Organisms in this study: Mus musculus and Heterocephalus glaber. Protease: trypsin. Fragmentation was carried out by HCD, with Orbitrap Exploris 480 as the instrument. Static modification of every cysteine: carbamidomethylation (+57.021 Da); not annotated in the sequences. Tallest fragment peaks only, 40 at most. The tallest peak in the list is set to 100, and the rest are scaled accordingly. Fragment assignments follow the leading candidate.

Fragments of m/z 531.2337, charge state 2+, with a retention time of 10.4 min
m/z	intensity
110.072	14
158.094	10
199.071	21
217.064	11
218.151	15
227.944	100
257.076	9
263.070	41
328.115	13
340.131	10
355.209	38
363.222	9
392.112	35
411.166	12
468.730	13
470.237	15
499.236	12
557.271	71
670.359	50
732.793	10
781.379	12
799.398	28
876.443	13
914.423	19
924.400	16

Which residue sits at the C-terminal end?
K, lysine.

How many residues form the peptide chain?
Length: 9 residues.

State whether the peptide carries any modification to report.
Yes, it has oxidation on M1.

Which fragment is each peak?
110.07 (imm(H)); 199.07 (b2-CH4SO); 218.15 (y2); 263.07 (b2); 328.12 (b3-CH4SO); 355.21 (y3); 392.11 (b3); 411.17 (SDHA internal); 470.24 (y4); 499.24 (prec-CH4SO²⁺); 557.27 (y5); 670.36 (y6); 781.38 (y7-H2O); 799.40 (y7); 914.42 (y8)

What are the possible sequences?
M[Oxidation]DEISDHAK (confidence 99%)

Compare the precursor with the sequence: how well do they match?
Calculated m/z: 531.2320; error: +3.1 ppm.

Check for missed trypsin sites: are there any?
None present.

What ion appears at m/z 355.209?
mz=355.209; ion=y3; description=the last 3 residues (HAK), charge 1+

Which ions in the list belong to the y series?
y2, y3, y4, y5, y6, y7 and y8.